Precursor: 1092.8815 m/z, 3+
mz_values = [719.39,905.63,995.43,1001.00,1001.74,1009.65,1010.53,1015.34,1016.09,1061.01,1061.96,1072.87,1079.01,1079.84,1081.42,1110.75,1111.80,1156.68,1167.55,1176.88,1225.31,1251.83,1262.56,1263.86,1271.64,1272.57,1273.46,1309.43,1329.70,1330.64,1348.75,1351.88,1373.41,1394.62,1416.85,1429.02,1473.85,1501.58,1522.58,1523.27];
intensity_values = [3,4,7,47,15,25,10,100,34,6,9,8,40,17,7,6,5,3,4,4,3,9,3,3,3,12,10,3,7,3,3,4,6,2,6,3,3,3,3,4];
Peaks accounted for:
719.39 y6
905.63 y7 +W
1061.01 y17^2
1110.75 y18^2 +V
1272.57 y21^2 +PII
1156.68 b11
1429.02 b25^2
Proposed sequence: FSPNSSNPIIVSC(cam)GWDK(carb)LVKVWNLANC(cam)K
Posterior probability: 25%
Also possible: FSPNSSNPIIVSC(cam)GWDKLVK(carb)VWNLANC(cam)K, 10%; anything else, 65%
The site of the modification is ambiguous.
Precursor neutral mass: 3275.623 Da

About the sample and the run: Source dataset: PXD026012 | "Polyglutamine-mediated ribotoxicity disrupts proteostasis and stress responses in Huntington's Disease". Species listed for the study: Homo sapiens and Mus musculus. Experimental condition: method: CID, ion trap MS/MS peak list (MaxQuant). The protease here was trypsin. Fragment tolerance: 0.5 m/z.